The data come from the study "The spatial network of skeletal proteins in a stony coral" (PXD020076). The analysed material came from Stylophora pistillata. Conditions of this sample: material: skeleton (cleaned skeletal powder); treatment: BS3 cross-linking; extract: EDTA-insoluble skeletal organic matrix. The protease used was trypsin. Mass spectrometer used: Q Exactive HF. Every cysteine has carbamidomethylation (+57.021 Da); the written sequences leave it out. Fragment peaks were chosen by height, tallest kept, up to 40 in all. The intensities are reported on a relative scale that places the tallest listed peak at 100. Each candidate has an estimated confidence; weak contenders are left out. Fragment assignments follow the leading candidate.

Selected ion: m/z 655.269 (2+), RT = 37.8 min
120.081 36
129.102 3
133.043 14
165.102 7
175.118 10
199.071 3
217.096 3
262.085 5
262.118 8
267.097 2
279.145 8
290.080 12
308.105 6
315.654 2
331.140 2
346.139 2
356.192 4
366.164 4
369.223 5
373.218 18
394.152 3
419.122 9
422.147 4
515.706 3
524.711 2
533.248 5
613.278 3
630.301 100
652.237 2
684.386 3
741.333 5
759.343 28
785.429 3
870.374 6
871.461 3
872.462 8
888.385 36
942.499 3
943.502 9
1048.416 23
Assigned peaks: {"175.118": "y_1", "373.218": "y_3", "533.248": "y_4", "630.301": "y_5", "315.654": "y_5^2", "759.343": "y_6", "888.385": "y_7", "1048.416": "y_8", "524.711": "y_8^2", "262.118": "b_3", "422.147": "b_4", "356.192": "y_3-17", "613.278": "y_5-17", "741.333": "y_6-18", "870.374": "y_7-18", "515.706": "y_8-18^2", "394.152": "a_4", "262.085": "internal CE-28", "290.080": "internal CE", "308.105": "internal FC", "419.122": "internal CEE", "120.081": "F immonium", "133.043": "C(cam) immonium"}
Top candidate: GGFCEEPCPTR - high
Mods: only the fixed ones
Calculated monoisotopic mass: 1308.5227 Da
Explained intensity: 83%
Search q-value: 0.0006
Protein match: Hemicentin-1 (HMCN1, A0A2B4S520)
Protein's organism: Stylophora pistillata
Observed mass: 1308.523 Da
Termini: one end was not made by the enzyme
Residues whose order the peaks leave open: G1-F3, P9-T10